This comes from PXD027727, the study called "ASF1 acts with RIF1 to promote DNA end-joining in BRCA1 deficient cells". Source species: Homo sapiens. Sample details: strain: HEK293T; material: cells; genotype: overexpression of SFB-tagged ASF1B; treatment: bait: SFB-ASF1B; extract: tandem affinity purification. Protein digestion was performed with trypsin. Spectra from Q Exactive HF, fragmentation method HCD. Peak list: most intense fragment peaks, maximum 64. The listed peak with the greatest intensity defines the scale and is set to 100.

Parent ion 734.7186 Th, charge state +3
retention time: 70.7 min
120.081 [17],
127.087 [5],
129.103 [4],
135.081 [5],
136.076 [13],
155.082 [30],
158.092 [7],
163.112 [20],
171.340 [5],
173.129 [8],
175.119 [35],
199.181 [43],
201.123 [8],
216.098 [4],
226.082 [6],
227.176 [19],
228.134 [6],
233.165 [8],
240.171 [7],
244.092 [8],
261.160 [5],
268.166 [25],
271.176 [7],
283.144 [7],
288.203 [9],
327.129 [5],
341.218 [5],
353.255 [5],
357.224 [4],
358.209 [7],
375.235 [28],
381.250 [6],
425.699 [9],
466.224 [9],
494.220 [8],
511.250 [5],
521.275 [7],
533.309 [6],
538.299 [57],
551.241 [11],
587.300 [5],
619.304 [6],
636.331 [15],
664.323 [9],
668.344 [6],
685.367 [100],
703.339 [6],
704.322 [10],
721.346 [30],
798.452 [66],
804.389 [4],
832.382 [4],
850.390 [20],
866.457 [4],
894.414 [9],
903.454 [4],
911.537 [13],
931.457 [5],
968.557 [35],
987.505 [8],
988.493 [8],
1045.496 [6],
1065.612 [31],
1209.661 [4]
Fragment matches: y(1) +R 175.12, y(2) +L 288.20, y(3) +S 375.24, y(4) +Y 538.30, y(5) +F 685.37, y(6) +L 798.45, y(7) +L 911.54, y(8) +G 968.56, y(9) +P 1065.61, y(9) 2+ 533.31, y(11) +GS 1209.66, y(18) 2+ 988.49, b(2) +LL 227.18, b(3) +N 341.22, b(4) +E(al) 494.22, b(8) 894.41, y(1)-NH3 158.09, y(2)-NH3 271.18, y(3)-H2O 357.22, y(3)-NH3 358.21, y(4)-NH3 521.28, y(5)-NH3 668.34, a(2) 199.18, a(4) 466.22, int PG-CO 127.09, int PG 155.08, int SL-CO 173.13, int SL 201.12, int LN 228.13, int LF-CO 233.17, int LF 261.16, int PGL 268.17, int PGLL 381.25, imm(F) 120.08, imm(Y) 136.08
Likeliest peptide: LLNETLGEVGSPGLLFYSLR with an aluminium ion in place of three protons (+23.958 Da); the site is not settled
Match probability: 0.90
Taxon: Homo sapiens
Precursor neutral mass: 2201.134 Da